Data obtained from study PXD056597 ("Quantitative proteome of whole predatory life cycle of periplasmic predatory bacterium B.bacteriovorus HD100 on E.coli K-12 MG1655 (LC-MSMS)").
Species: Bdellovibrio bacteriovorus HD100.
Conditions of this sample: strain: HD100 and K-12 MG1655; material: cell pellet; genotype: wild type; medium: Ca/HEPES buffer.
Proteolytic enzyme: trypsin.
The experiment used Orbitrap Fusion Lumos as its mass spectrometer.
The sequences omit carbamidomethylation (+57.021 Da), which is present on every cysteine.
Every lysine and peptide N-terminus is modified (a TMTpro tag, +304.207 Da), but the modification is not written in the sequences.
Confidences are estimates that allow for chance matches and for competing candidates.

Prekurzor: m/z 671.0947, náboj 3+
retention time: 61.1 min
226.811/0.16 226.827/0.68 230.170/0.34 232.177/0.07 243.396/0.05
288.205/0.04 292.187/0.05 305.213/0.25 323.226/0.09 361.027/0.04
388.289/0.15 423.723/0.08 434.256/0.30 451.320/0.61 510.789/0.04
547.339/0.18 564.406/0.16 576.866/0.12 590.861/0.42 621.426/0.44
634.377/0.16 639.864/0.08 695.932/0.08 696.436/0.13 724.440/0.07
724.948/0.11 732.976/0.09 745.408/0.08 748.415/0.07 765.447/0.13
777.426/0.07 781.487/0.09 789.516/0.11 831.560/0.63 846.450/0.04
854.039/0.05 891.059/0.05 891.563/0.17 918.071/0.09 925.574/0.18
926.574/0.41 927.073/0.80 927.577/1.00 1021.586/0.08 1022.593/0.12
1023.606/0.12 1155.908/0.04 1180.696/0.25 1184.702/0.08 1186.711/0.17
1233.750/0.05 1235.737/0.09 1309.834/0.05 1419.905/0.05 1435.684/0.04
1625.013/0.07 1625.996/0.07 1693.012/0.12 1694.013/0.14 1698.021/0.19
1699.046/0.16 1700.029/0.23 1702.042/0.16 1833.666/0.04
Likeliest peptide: ELSGGKPIGIK
Reliability: 99%
PTMs: only the fixed ones
Molecular formula: C73[13C]21H162N16[15N]6O24
Monoisotopic mass: 2010.2659 Da
Intensity explained: 34%
Protein: Glutamate synthase (glt, Q6MKY5)
Protein positions: 312-322
Protein's organism: Bdellovibrio bacteriovorus
Order not fixed by the main ion series: P7-I8
Identified fragments: 305.21 [whole tag], 434.26 [b1], 451.32 [y1], 547.34 [b2], 564.41 [y2], 590.86 [b6^2], 621.43 [y3], 634.38 [b3], 695.93 [b8^2], 696.44 [b8^2 13C], 724.44 [b9^2], 724.95 [b9^2 13C], 732.98 [y9^2], 748.42 [b5], 789.52 [y10^2], 831.56 [y5]